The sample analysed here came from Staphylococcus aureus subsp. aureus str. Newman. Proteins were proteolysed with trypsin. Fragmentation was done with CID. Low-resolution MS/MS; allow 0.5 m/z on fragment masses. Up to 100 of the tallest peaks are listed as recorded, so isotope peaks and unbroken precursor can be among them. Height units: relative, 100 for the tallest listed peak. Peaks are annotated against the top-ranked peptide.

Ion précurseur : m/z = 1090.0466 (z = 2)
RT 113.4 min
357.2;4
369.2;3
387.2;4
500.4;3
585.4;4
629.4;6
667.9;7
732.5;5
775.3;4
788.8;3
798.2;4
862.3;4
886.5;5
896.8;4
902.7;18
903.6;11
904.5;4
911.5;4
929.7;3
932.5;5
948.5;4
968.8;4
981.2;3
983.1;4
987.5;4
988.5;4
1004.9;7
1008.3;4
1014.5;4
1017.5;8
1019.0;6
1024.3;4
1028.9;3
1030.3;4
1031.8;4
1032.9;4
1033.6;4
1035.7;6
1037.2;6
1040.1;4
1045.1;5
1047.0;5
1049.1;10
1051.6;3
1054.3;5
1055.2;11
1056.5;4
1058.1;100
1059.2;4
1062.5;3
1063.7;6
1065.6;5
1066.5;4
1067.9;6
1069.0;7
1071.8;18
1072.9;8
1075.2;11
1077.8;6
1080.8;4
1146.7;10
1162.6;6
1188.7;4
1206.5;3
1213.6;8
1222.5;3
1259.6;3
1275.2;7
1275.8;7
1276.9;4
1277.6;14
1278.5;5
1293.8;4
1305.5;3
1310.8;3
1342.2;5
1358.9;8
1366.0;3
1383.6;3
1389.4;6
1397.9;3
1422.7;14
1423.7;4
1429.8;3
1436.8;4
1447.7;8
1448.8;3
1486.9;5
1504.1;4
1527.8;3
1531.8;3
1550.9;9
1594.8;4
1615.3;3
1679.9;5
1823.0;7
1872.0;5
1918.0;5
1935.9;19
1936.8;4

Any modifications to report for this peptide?
Yes, it carries carbamidomethylation on the N-terminus and oxidation on M7.

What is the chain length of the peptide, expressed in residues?
The peptide has 18 residues.

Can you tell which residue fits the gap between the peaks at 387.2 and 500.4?
The spacing of 113.2 matches leucine or isoleucine (L/I), whose residue mass is 113.1.

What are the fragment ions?
357.2 is y3, 369.2 is b3-H2O, 387.2 is b3, 500.4 is b4, 585.4 is y5, 629.4 is b5, 732.5 is y6, 886.5 is b7-H2O, 902.7 is y8, 903.6 is y8 13C, 904.5 is b7, 1033.6 is b8, 1146.7 is y10, 1162.6 is b9, 1259.6 is b10-H2O, 1275.8 is y11, 1276.9 is y11 13C, 1277.6 is b10, 1278.5 is b10 13C, 1422.7 is y12, 1423.7 is y12 13C, 1429.8 is b12-H2O, 1447.7 is b12, 1448.8 is b12 13C, 1550.9 is y13, 1594.8 is b13, 1679.9 is y14, 1823.0 is b15, 1918.0 is b16-H2O, 1935.9 is b16, 1936.8 is b16 13C

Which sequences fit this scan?
(cam)-ISEIEKM(ox)EEDGLFEVLPK
Confidence in the match: 85%
Competing matches: none of these 15%

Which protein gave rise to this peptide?
Small ribosomal subunit protein uS2 (rpsB, A6QGF6), residues 114 to 131.